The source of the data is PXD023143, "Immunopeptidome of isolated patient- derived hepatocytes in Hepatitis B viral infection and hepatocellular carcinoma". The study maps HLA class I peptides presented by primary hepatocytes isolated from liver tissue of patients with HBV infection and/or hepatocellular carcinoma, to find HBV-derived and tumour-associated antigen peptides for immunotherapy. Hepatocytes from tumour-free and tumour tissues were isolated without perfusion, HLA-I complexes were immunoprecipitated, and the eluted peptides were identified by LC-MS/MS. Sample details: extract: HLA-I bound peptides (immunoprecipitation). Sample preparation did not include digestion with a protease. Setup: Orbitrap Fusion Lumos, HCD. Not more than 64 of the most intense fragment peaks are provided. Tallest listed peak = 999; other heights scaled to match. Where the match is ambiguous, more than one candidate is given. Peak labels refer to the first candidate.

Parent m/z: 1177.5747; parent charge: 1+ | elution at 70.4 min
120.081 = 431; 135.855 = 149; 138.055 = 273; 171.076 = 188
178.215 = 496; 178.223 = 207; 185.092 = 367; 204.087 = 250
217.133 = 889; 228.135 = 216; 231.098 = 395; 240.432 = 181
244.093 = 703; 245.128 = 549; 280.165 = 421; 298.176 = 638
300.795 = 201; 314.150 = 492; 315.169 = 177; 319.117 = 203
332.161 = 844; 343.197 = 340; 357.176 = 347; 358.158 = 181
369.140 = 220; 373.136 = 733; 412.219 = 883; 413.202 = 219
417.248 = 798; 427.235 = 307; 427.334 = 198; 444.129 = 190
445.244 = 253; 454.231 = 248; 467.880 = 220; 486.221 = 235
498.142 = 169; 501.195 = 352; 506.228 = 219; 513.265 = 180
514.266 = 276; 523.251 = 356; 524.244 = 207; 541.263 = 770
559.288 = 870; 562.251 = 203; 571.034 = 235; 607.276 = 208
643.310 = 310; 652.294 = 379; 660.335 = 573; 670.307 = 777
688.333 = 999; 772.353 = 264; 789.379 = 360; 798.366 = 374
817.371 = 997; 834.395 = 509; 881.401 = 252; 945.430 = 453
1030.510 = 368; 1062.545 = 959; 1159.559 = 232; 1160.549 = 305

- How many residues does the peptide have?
  A total of 10 residues.

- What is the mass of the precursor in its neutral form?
  Applying (m/z − 1.00728) × 1 yields 1176.567 Da.

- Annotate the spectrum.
  1030.510  y9
245.128  b2
332.161  b3
445.244  b4
559.288  b5
688.333  b6
817.371  b7
945.430  b8
343.197  y3-H2O
217.133  a2
417.248  a4
660.335  a6
789.379  a7
1159.559  precursor-H2O
1160.549  precursor-NH3
280.165  internal PSL-H2O
298.176  internal PSL
315.169  internal SLN
357.176  internal LNE
373.136  internal NEE
412.219  internal PSLN
486.221  internal LNEE
501.195  internal NEEQ
541.263  internal PSLNE
670.307  internal PSLNEE
120.081  immonium F

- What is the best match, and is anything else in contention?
  FPSLNEEQTL
Assignment confidence: 0.99
Other candidates: none close

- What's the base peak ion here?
  The peak at m/z 688.333 is the ion b6, which here means the first 6 residues (FPSLNE), charge 1+.

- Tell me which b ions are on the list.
  b2, b3, b4, b5, b6, b7 and b8.

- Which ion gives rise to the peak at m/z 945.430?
  Peak at m/z 945.430, assigned b8: the first 8 residues (FPSLNEEQ), charge 1+.